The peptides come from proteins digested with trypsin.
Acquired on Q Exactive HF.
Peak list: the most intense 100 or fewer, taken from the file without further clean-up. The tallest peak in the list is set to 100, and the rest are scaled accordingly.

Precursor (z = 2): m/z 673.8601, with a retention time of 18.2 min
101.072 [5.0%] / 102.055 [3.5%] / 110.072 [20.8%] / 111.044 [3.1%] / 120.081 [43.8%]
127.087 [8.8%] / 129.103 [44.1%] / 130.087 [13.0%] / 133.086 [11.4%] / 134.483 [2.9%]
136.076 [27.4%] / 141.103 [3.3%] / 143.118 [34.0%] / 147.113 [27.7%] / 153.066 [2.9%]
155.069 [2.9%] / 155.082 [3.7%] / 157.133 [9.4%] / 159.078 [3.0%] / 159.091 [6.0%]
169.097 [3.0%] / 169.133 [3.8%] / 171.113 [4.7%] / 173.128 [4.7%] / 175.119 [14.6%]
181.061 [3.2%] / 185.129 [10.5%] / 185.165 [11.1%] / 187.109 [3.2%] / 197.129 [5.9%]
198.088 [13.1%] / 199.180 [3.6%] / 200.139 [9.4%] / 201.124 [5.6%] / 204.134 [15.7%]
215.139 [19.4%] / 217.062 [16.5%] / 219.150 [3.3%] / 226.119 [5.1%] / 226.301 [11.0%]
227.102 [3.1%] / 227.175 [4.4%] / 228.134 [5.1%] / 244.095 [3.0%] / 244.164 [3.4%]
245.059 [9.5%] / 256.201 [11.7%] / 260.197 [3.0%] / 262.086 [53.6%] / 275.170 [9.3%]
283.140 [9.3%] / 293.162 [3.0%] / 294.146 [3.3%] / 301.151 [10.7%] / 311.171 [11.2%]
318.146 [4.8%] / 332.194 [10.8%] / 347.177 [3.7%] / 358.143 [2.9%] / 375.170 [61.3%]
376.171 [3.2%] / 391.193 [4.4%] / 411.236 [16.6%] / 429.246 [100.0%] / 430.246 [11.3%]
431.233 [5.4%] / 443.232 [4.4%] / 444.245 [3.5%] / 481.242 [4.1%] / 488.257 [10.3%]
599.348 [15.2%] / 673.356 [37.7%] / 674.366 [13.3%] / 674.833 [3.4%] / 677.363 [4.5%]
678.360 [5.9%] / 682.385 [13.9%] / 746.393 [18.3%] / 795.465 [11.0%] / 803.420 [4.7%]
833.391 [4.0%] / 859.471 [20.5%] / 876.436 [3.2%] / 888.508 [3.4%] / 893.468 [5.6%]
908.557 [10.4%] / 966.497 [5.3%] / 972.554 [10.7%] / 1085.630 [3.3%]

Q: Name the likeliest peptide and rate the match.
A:
1. M(+15.99)NLLIM(+15.99)GLPGAGK - high

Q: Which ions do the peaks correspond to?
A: 147.113: y(1) | 204.134: y(2) | 275.170: y(3) | 332.194: y(4) | 429.246: y(5) | 599.348: y(7) | 746.393: y(8) | 859.471: y(9) | 972.554: y(10) | 1085.630: y(11) | 262.086: b(2) | 375.170: b(3) | 488.257: b(4) | 129.103: y(1)-H2O | 130.087: y(1)-NH3 | 187.109: y(2)-NH3 | 682.385: y(8)-CH4SO | 908.557: y(10)-CH4SO | 198.088: b(2)-CH4SO | 245.059: b(2)-NH3 | 311.171: b(3)-CH4SO | 358.143: b(3)-NH3 | 347.177: a(3) | 127.087: internal PG-CO | 143.118: internal GL-CO | 155.082: internal PG | 171.113: internal GL | 199.180: internal LL-CO | 200.139: internal NL-CO | 226.119: internal PGA | 227.175: internal LL | 228.134: internal NL | 283.140: internal PGAG | 318.146: internal IM(+15.99)G | 431.233: internal LIM(+15.99)G | 376.171: b(3) 13C | 430.246: y(5) 13C